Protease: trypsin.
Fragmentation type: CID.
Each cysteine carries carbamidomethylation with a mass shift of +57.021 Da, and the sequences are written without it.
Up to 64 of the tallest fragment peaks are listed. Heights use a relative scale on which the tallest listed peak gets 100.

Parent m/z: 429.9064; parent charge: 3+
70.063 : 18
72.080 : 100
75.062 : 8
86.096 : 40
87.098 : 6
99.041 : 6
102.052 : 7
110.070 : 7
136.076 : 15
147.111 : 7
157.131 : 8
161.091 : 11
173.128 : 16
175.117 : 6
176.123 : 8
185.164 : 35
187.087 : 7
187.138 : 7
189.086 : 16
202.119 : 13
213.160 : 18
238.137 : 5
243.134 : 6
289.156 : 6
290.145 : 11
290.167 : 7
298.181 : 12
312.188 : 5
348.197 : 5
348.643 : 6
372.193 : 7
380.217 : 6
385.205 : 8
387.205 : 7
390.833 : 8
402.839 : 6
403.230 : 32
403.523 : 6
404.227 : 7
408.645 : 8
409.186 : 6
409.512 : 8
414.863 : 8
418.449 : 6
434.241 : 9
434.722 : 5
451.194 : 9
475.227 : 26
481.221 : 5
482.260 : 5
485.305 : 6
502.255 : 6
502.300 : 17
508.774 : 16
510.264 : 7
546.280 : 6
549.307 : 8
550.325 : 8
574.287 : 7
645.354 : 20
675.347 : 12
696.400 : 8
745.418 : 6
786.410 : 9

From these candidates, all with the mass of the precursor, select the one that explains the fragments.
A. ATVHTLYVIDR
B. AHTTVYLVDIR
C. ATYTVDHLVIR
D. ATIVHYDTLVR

A, which is ATVHTLYVIDR.

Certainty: very strong, 99%
Peaks accounted for: imm. V 72.080; imm. L/I 86.096; y3 403.230; y4 502.300; y8++ 508.774; imm. Y 136.076; y3++ 202.119; y2 290.145; b8-H2O++ 434.241; b7 786.410; y9-H2O++ 549.307; b5 510.264; imm. H 110.070; y1 175.117